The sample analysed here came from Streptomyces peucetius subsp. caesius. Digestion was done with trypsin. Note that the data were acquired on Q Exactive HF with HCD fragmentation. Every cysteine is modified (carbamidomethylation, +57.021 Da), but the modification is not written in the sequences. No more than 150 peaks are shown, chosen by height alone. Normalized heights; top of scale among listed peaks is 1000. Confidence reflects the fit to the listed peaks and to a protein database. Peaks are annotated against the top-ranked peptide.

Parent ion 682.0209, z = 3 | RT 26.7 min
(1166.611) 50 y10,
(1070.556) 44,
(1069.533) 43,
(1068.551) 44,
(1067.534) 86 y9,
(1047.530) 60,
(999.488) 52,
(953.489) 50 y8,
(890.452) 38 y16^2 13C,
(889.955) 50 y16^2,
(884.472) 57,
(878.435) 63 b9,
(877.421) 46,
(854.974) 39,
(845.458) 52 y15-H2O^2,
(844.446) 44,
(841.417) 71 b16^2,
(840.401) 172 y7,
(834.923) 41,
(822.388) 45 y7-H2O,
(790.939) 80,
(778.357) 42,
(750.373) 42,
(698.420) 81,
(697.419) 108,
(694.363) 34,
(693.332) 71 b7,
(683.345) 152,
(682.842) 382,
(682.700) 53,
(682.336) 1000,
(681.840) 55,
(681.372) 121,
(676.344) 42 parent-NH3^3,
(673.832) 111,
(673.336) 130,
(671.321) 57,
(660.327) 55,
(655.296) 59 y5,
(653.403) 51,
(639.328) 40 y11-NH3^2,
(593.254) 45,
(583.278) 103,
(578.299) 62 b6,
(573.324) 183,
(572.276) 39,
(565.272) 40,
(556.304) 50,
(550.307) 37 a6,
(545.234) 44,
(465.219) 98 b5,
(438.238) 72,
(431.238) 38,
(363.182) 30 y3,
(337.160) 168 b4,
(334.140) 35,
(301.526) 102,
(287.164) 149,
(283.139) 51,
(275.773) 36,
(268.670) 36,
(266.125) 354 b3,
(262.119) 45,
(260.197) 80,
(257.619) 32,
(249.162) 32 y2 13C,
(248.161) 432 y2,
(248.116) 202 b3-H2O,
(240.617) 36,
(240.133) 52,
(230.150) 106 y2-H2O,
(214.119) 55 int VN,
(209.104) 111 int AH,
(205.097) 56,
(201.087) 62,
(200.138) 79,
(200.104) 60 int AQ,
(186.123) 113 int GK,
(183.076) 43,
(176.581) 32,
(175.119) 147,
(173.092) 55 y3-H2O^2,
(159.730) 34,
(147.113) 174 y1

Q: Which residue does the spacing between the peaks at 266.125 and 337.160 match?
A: The distance between the peaks is 71.035, which fits the residue mass of alanine (A), 71.037.

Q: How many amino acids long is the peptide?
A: Length: 19 residues.

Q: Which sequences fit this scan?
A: GAHAQLDGKVNIGKEYDTK
Conf.: 99%